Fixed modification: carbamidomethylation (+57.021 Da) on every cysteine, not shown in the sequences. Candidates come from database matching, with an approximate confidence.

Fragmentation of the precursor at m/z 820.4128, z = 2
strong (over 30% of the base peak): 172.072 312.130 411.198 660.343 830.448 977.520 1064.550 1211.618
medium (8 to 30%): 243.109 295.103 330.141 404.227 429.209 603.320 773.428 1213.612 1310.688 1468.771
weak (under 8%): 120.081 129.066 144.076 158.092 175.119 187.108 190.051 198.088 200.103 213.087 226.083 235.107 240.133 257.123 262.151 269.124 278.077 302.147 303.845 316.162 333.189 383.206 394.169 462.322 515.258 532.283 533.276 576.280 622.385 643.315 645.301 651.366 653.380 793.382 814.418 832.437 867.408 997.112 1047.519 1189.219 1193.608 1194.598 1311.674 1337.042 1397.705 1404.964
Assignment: (carb)-QASVFSFGLGAQAASR (probable)
Modified residues: carbamylation on the N-terminus; Elemental formula: C71H110N22O23; Calculated mass: 1638.8114 Da; Error: -0.2 ppm; Protein match: Collagen alpha-3(VI) chain (Col6a3, E9PWQ3); Residues: 370-385
Assignments:
mz,ion
120.08,immonium F
129.07,internal GA
144.08,a1
158.09,y1-NH3
172.07,b1
175.12,y1
187.11,internal SV
200.10,internal AQ
226.08,b2-NH3
235.11,internal FS
243.11,b2
257.12,internal GAQ
262.15,y2
302.15,a3
312.13,b3-H2O
316.16,y3-NH3
330.14,b3
333.19,y3
404.23,y4
411.20,b4-H2O
429.21,b4
515.26,y5-NH3
532.28,y5
576.28,b5
603.32,y6
643.32,y7-NH3
645.30,b6-H2O
660.34,y7
773.43,y8
830.45,y9
867.41,b8
977.52,y10
1047.52,y11-NH3
1064.55,y11
1193.61,y12-H2O
1194.60,y12-NH3
1211.62,y12
1310.69,y13

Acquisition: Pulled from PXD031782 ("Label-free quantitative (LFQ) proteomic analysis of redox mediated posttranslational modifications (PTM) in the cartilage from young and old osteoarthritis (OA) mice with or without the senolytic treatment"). Sample: Mus musculus. Sample conditions: strain: C57BL/6; material: knee joint cartilage; health: osteoarthritis (anterior cruciate ligament transection). The protease used was trypsin. Recorded on Q Exactive HF.